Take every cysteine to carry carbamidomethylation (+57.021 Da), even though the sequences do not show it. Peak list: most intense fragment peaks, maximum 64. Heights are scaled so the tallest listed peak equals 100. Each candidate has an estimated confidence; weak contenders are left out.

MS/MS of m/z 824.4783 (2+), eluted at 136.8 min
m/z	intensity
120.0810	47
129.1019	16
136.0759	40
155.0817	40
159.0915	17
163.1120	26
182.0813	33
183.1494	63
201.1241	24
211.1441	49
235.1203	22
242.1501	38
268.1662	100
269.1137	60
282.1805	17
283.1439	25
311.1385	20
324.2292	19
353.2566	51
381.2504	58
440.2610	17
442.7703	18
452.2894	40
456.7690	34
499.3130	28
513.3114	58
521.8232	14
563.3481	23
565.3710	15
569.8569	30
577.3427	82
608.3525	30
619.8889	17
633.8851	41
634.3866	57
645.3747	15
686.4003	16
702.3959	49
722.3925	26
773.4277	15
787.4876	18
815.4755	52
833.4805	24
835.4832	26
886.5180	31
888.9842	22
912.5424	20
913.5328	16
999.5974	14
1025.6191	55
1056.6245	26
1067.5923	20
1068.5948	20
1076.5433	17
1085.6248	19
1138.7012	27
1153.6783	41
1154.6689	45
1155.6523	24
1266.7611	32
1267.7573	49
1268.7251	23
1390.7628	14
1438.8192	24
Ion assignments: [(268.1662, "b3"), (183.1494, "a2"), (269.1137, "y2"), (381.2504, "b4"), (513.3114, "b10^2"), (634.3866, "b12^2 13C"), (1025.6191, "b10"), (815.4755, "b8"), (353.2566, "a4"), (1267.7573, "b12 13C"), (211.1441, "b2"), (633.8851, "b12^2"), (136.0759, "imm(Y)"), (452.2894, "internal PLLQ"), (456.7690, "b9^2"), (182.0813, "y1"), (1266.7611, "b12"), (569.8569, "b11^2"), (1138.7012, "b11"), (833.4805, "y7"), (912.5424, "b9"), (1068.5948, "y9 13C"), (1067.5923, "y9"), (324.2292, "internal PLL"), (787.4876, "a8"), (686.4003, "internal PHPLLQ"), (565.3710, "internal PLLQL")]
Leading candidate: IPGLLSPHPLLQLSY, near certain, 99%
PTMs: none; Elemental formula: C79H126N18O20; Precursor error: +1.5 ppm; From protein: Fatty acid synthase (FASN, P49327); Protein positions: 1256-1270

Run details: The material is from Homo sapiens. The sample: strain: HEK293T; material: cells; genotype: 3x-FLAG-viperin overexpression; treatment: anti-FLAG pull-down; extract: anti-FLAG immunoprecipitation. Proteins were digested with trypsin. Tandem mass spectra were obtained on Orbitrap Fusion by means of HCD fragmentation.